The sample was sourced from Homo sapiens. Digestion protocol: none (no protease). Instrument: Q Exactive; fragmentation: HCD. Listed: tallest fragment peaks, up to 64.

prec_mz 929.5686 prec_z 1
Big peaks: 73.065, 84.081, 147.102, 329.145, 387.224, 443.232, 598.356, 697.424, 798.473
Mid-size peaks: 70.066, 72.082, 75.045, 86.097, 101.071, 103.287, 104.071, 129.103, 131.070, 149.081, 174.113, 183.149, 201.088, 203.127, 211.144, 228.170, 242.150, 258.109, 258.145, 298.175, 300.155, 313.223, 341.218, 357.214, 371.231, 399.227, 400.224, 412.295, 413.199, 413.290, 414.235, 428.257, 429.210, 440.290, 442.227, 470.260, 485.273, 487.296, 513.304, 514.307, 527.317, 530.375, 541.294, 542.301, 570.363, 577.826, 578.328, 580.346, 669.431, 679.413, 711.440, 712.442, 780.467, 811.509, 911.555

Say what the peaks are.
72.082 → immonium V
84.081 → immonium K-NH3
86.097 → immonium L/I
242.150 → internal AGL
258.145 → b2
300.155 → internal EVA
341.218 → internal VAGL
357.214 → b3
371.231 → internal GLVT
485.273 → b5
570.363 → a6
580.346 → b6-H2O
598.356 → b6
669.431 → a7
679.413 → b7-H2O
697.424 → b7
780.467 → b8-H2O
798.473 → b8
911.555 → p-H2O

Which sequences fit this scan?
KEVAGLVTL, probability 99%

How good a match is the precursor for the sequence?
Expected m/z 929.5666; deviation +2.1 ppm.